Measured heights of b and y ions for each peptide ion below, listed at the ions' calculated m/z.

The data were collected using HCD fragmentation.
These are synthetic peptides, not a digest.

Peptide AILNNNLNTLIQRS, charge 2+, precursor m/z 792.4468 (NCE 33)
106.050 = 2 = y1
185.128 = 83 = b2
262.151 = 36 = y2
298.213 = 14 = b3
390.210 = 81 = y3
503.294 = 73 = y4
526.298 = 6 = b5
616.378 = 40 = y5
640.341 = 5 = b6
700.386 = 4 = y12^2
717.425 = 43 = y6
753.425 = 4 = b7
831.468 = 100 = y7
867.468 = 1 = b8
944.552 = 55 = y8
1058.595 = 47 = y9
1172.638 = 47 = y10
1286.681 = 60 = y11
1399.765 = 23 = y12

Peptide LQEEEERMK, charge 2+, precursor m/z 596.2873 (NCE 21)
147.113 = 7 = y1
242.150 = 82 = b2
371.193 = 10 = b3
434.254 = 20 = y3
475.716 = 9 = y7^2
539.745 = 48 = y8^2
563.297 = 23 = y4
692.340 = 12 = y5
758.320 = 7 = b6
821.382 = 22 = y6
950.425 = 100 = y7
1045.462 = 10 = b8

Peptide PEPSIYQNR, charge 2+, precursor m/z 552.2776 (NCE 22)
175.119 = 1 = y1
227.103 = 48 = b2
289.162 = 1 = y2
324.155 = 1 = b3
390.704 = 1 = y6^2
411.187 = 1 = b4
417.220 = 2 = y3
439.230 = 100 = y7^2
503.751 = 3 = y8^2
524.271 = 2 = b5
580.284 = 9 = y4
687.335 = 1 = b6
693.368 = 3 = y5
780.400 = 4 = y6
815.393 = 1 = b7
877.453 = 86 = y7
929.436 = 1 = b8
1006.495 = 2 = y8

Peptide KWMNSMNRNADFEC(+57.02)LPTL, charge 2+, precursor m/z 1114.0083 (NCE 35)
132.102 = 6 = y1
233.150 = 45 = y2
315.182 = 6 = b2
330.202 = 100 = y3
443.286 = 10 = y4
446.222 = 7 = b3
581.766 = 5 = b9^2
674.798 = 35 = b11^2
748.332 = 11 = b12^2
812.853 = 32 = b13^2
892.869 = 29 = b14^2
949.411 = 5 = b15^2
1048.482 = 8 = b8
1162.524 = 5 = b9
1348.589 = 21 = b11

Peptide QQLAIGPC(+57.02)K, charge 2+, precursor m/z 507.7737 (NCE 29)
147.113 = 10 = y1
257.124 = 14 = b2
307.143 = 6 = y2
370.208 = 5 = b3
404.196 = 21 = y3
441.246 = 1 = b4
461.218 = 100 = y4
574.302 = 41 = y5
645.339 = 40 = y6
758.423 = 41 = y7
868.435 = 1 = b8
886.482 = 2 = y8

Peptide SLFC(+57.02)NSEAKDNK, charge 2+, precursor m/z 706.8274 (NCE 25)
147.113 = 7 = y1
201.123 = 29 = b2
261.156 = 42 = y2
348.192 = 14 = b3
376.183 = 16 = y3
504.278 = 9 = y4
508.222 = 4 = b4
533.235 = 21 = y9^2
575.315 = 13 = y5
606.769 = 100 = y10^2
622.265 = 2 = b5
633.775 = 1 = b11^2
663.311 = 9 = y11^2
704.357 = 7 = y6
709.297 = 1 = b6
791.389 = 14 = y7
838.340 = 2 = b7
905.432 = 23 = y8
909.377 = 2 = b8
1037.472 = 3 = b9
1065.463 = 35 = y9
1152.499 = 30 = b10
1212.531 = 22 = y10
1266.542 = 5 = b11

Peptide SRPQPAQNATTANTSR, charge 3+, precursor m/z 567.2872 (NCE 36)
175.119 = 8 = y1
235.130 = 6 = b4^2
244.140 = 17 = b2
262.151 = 5 = y2
274.643 = 1 = y5^2
283.656 = 28 = b5^2
319.174 = 16 = b6^2
325.167 = 1 = y6^2
341.193 = 3 = b3
363.199 = 8 = y3
375.691 = 1 = y7^2
383.204 = 11 = b7^2
440.225 = 15 = b8^2
469.252 = 100 = b4
475.744 = 19 = b9^2
477.242 = 32 = y4
548.279 = 47 = y5
567.779 = 1 = y11^2
616.305 = 1 = y12^2
637.342 = 53 = b6
649.326 = 72 = y6
750.374 = 92 = y7
765.400 = 35 = b7
821.411 = 25 = y8
879.443 = 22 = b8
935.454 = 27 = y9
950.480 = 9 = b9
1051.528 = 2 = b10
1063.513 = 7 = y10
1134.550 = 1 = y11
1231.603 = 1 = y12

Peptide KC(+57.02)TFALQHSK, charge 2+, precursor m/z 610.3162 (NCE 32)
147.113 = 62 = y1
234.145 = 54 = y2
289.133 = 42 = b2
371.204 = 64 = y3
493.747 = 17 = b8^2
499.262 = 21 = y4
537.263 = 37 = b9^2
546.269 = 35 = y9^2
608.286 = 14 = b5
612.346 = 32 = y5
683.383 = 42 = y6
721.370 = 22 = b6
830.452 = 52 = y7
849.429 = 26 = b7
931.500 = 83 = y8
986.488 = 16 = b8
1073.520 = 18 = b9
1091.530 = 100 = y9